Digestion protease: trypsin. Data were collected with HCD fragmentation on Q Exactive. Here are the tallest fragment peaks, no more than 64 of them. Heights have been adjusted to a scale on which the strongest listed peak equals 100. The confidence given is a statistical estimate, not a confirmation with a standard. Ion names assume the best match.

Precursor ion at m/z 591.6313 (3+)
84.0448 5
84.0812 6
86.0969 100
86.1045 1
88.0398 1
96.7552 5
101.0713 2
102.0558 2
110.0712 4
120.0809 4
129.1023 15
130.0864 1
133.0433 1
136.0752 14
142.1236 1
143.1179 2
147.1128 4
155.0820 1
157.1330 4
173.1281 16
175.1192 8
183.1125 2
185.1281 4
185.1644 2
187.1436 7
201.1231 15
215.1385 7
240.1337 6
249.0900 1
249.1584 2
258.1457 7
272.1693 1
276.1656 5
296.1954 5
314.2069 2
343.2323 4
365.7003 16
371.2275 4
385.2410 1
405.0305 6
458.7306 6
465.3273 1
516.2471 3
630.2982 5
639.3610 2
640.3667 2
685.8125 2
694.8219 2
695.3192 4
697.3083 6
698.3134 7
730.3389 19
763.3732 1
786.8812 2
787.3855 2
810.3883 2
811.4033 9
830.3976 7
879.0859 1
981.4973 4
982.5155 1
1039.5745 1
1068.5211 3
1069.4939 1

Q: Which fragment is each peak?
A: 84.0448 [E-H2O immonium]; 86.0969 [L/I immonium]; 88.0398 [D immonium]; 101.0713 [Q immonium]; 102.0558 [E immonium]; 157.1330 [IA-CO internal]; 173.1281 [a2]; 175.1192 [y1]; 183.1125 [b2-H2O]; 185.1281 [IA internal]; 201.1231 [b2]; 296.1954 [b3-H2O]; 314.2069 [b3]; 365.7003 [y6++]; 385.2410 [b4]; 458.7306 [y8++]; 516.2471 [y9++]; 630.2982 [y11++]; 685.8125 [y12-H2O++]; 694.8219 [y12++]; 730.3389 [y13++]; 786.8812 [y14++]; 787.3855 [y14++ 13C]; 830.3976 [y15++]

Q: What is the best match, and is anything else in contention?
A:
- LSIAELDDADAREQAR, 99%

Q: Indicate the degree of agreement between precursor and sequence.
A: The theoretical value, m/z 591.6306, yields a relative error of +1.1 ppm.

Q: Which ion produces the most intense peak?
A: m/z: 86.0969 | Ion: L/I immonium | Description: the immonium ion of leucine or isoleucine

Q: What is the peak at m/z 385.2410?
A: m/z 385.2410 is assigned as b4, that is, the first 4 residues (LSIA), charge 1+.